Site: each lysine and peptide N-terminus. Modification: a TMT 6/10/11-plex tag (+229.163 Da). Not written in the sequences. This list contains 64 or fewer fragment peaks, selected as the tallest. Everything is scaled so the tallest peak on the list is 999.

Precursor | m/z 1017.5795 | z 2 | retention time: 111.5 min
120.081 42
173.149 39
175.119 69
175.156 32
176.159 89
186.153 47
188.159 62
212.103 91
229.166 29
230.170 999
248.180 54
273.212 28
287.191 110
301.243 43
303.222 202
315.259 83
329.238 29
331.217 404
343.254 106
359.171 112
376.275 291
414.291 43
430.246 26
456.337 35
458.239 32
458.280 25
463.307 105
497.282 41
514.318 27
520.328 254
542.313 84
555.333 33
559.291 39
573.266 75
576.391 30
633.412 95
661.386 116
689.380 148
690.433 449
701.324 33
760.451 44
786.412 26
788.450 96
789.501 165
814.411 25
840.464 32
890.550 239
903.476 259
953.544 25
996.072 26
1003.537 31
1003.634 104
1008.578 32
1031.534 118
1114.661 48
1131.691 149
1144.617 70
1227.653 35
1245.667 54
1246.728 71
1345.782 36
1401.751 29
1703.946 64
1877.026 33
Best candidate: TPNFVDQLTVGLGSK
Confidence: 0.90
PTMs: only the fixed ones | Formula: C86[13C]8H154N20[15N]2O27 | Error: -5.8 ppm | Precursor neutral mass: 2033.144 Da
Assigned peaks: y1 at 376.275 | y2 at 463.307 | y3 at 520.328 | y4 at 633.412 | y5 at 690.433 | y6 at 789.501 | y7 at 890.550 | y8 at 1003.634 | y9 at 1131.691 | y10 at 1246.728 | y11 at 1345.782 | y14 at 1703.946 | b1 at 331.217 | b3 at 542.313 | b4 at 689.380 | b5 at 788.450 | b6 at 903.476 | b7 at 1031.534 | b8 at 1144.617 | b9 at 1245.667 | b11 at 1401.751 | y9-NH3 at 1114.661 | b9-H2O at 1227.653 | a1 at 303.222 | a3 at 514.318 | a4 at 661.386 | a5 at 760.451 | a7 at 1003.537 | parent-H2O^2 at 1008.578 | int(PN) at 212.103 | int(PNF) at 359.171 | int(PNFV) at 458.239 | int(PNFVD) at 573.266 | int(PNFVDQ) at 701.324 | immonium F at 120.081 | intact tag at 230.170

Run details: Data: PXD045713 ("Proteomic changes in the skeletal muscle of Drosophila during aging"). This one is from Drosophila melanogaster. Conditions of this sample: run type: fraction series; strain: w1118; material: thorax (skeletal muscle), male; mixed conditions: age 1 week and 8 weeks; fraction: 6. The proteins underwent trypsin digestion. The measurements used Orbitrap Fusion as the mass spectrometer and HCD for fragmentation.